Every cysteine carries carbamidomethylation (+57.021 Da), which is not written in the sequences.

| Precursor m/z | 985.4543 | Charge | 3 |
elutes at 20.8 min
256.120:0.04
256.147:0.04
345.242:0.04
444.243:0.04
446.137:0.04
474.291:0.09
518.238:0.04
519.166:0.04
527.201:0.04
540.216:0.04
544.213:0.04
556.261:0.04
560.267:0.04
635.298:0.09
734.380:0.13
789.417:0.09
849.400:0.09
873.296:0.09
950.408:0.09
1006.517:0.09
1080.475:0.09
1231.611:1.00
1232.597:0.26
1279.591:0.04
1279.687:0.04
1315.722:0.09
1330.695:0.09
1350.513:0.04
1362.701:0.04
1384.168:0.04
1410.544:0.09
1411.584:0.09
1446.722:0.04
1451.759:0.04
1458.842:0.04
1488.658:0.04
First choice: KDEVYVCGEGDSAVDVPETTDDVEVVK 0.60
Observed mass: 2953.341 Da
Annotated peaks: [(474.29, "y4"), (1231.61, "y11"), (1330.70, "y12"), (635.30, "b5"), (734.38, "b6"), (1080.48, "b9")]

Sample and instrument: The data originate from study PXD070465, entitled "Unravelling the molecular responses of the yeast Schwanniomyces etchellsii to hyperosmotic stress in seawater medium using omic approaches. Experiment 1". Recorded for this sample: organism: Schwanniomyces etchellsii; strain: CECT 11406; material: yeast cells. Enzymatic digestion was performed using trypsin. The mass spectrometer used for acquisition was TripleTOF 6600+.